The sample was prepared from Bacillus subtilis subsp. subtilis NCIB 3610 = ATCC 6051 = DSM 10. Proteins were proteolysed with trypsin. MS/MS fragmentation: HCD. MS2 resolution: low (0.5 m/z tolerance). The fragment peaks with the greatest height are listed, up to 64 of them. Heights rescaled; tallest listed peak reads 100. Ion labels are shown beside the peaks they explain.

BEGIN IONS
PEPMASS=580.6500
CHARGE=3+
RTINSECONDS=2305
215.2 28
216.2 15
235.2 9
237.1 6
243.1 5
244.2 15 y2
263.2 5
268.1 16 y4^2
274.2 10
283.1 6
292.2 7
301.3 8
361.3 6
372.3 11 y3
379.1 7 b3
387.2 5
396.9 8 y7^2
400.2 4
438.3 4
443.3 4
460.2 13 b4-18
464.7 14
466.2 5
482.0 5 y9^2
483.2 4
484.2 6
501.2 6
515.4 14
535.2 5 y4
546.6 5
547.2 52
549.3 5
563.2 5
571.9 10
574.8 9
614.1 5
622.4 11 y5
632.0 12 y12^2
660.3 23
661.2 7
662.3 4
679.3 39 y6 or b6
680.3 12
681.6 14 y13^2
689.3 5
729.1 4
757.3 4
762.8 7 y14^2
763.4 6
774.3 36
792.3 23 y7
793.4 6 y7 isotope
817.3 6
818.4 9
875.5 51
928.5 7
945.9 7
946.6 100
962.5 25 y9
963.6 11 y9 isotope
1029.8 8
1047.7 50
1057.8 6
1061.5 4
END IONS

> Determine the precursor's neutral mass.
Neutral mass: 1738.928 Da; formula: (m/z − 1.00728) × 3.

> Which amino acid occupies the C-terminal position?
Lysine, written K.

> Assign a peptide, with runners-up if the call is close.
NTYVNSVGILGSYKPK (very high)

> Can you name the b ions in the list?
b3.

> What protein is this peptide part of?
Dimodular nonribosomal peptide synthase (dhbF, P45745), residues 2295 to 2310.

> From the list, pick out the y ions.
y2, y3, y4, y5, y7, y9, y12, y13 and y14.

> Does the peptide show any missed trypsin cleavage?
Count: 0.